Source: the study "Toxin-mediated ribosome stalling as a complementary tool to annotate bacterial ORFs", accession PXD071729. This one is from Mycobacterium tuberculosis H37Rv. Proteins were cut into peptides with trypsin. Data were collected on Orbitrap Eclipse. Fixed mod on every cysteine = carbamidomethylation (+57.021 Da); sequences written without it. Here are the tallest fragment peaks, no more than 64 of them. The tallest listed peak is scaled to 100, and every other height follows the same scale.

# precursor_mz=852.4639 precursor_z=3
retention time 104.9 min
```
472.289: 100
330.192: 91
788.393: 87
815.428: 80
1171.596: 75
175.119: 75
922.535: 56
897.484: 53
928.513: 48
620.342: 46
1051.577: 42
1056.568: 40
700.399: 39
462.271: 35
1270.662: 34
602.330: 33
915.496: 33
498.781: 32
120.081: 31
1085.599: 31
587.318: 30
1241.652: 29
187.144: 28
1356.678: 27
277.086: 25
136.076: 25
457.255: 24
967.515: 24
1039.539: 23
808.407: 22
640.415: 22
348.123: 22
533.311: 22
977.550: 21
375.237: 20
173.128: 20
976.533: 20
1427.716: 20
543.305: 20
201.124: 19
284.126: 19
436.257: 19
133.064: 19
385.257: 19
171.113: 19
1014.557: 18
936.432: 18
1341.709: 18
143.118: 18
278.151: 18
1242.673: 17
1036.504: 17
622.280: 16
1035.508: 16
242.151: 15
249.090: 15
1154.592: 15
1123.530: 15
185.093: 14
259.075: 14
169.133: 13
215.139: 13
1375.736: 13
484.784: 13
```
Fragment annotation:
173.128: a2
175.119: y1
201.124: b2
242.151: int GIA
385.257: y3
436.257: int PPGIA
462.271: int PPPGI
472.289: y4
533.311: int PPPGIA
587.318: y5
700.399: y6
815.428: y7
928.513: y8
1014.557: b11
1039.539: y9-NH3
1056.568: y9
1171.596: y10
1270.662: y11
1341.709: y12
Suggested sequence: VTPPPGIASPPTVAVDQLDLDSPIR
Chance of being right: 0.95
Molecular formula: C114H187N29O37
Monoisotopic mass: 2554.3643 Da
Mass error: +2.2 ppm
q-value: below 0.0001
Precursor neutral mass: 2554.370 Da
Order not fixed by the main ion series: V1-T2, P3-P11, T12-V13, P23-I24